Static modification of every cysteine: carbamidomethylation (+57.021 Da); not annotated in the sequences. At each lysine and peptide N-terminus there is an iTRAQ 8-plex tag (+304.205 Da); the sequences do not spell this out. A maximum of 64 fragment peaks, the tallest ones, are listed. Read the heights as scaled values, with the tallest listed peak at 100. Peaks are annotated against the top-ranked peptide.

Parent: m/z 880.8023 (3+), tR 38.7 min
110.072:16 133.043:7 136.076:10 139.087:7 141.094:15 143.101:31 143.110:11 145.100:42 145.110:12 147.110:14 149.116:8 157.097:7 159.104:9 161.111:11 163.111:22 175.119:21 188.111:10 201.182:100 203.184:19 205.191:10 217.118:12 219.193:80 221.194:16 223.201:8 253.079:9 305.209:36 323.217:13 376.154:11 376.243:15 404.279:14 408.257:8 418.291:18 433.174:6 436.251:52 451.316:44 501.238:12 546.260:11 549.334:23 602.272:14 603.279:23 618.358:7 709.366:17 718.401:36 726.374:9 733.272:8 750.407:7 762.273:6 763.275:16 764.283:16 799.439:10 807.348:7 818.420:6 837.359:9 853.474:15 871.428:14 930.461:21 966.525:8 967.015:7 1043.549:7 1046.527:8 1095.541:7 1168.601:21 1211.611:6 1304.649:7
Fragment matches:
133.043	imm. C(cam)
305.209	tag ion
408.257	a1
436.251	b1
451.316	y1
549.334	b2
709.366	b3
726.374	y3
930.461	y5
966.525	y11++
1043.549	y6
1046.527	y12++
1095.541	b13++
Suggested sequence: MICPTKEEIGFCDK
Match probability: 0.99
Alternative assignments: none found
Modified residues: only the fixed ones
Formula: C94[13C]21H190N27[15N]3O33S3
Theoretical neutral mass: 2639.3889 Da
Mass error: -1.5 ppm
Share of listed intensity explained: 23%
Bond coverage: 7 of 13
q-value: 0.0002
Measured neutral mass: 2639.385 Da
Order taken from the database: P4-E8, G10-F11, C12-D13

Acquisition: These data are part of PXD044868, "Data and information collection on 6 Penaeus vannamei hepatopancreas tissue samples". Sampled organism(s): Penaeus vannamei. Recorded for this sample: material: hepatopancreas; treatment: white spot syndrome virus infection; time: 12 h post infection. Proteolysis: trypsin. Acquisition was done on Q Exactive HF.